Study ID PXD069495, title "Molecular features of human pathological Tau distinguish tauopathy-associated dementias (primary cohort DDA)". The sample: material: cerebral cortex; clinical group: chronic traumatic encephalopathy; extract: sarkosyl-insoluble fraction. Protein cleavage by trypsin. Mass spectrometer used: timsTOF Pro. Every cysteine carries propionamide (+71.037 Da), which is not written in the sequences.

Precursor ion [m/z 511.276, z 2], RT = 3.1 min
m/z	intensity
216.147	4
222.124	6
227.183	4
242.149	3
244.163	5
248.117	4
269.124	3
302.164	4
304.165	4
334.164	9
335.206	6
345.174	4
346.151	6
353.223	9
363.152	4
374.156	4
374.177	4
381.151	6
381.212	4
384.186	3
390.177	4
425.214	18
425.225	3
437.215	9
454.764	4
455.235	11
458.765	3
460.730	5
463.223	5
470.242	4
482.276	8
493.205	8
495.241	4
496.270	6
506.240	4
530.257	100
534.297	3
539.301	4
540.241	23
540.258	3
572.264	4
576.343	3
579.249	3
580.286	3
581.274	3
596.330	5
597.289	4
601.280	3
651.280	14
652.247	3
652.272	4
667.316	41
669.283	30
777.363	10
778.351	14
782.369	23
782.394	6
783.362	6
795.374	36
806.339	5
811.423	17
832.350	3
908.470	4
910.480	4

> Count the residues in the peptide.
8 residues in total.

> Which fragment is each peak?
- 304.17: y2
- 530.26: y4
- 667.32: y5
- 334.16: y5++
- 795.37: y6
- 908.47: y7
- 777.36: y6-H2O
- 778.35: y6-NH3
- 493.21: int HPEE

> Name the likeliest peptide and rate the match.
LLQHPEER (99%)

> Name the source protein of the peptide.
SH2 domain-containing protein 5 (SH2D5, Q6ZV89), residues 147 to 154.

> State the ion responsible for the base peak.
The ion at m/z 530.257 is y4, corresponding to the last 4 residues (PEER), charge 1+.